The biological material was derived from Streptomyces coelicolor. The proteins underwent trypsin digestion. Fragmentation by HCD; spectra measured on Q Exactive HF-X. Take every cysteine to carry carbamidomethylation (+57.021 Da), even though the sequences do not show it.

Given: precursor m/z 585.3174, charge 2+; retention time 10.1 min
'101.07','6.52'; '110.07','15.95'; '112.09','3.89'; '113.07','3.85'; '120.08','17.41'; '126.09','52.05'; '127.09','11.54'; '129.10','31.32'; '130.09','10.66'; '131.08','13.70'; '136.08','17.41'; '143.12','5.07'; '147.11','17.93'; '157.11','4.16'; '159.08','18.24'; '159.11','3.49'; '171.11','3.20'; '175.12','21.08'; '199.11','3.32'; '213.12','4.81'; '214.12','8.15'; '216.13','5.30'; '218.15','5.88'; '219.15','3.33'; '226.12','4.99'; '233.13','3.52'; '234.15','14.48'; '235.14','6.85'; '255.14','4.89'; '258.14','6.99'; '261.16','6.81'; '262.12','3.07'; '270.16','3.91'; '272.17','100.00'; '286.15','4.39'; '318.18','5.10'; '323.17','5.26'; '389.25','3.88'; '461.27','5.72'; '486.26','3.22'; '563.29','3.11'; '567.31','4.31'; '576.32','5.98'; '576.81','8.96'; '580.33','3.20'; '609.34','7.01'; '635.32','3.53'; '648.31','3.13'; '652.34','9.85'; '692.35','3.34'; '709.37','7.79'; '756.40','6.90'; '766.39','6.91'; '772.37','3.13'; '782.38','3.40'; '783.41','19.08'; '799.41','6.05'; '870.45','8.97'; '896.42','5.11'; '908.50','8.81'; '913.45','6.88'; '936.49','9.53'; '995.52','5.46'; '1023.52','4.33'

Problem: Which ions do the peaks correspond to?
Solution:
ion	m/z
y(1)	147.11
y(2)	234.15
y(4)	461.27
b(4)	580.33
b(5)	709.37
b(6)	766.39
b(7)	936.49
b(8)	1023.52
y(1)-H2O	129.10
y(1)-NH3	130.09
y(2)-H2O	216.13
y(8)-H2O	995.52
b(4)-NH3	563.29
b(5)-NH3	692.35
a(7)	908.50
precursor-H2O(2+)	576.32
precursor-NH3(2+)	576.81
R-NH3 immonium	112.09
F immonium	120.08
K(ac)-NH3 immonium	126.09
Y immonium	136.08
K(ac) immonium	143.12

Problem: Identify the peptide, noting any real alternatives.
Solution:
1. RFYLEGK(ac)SK, very strong, 99%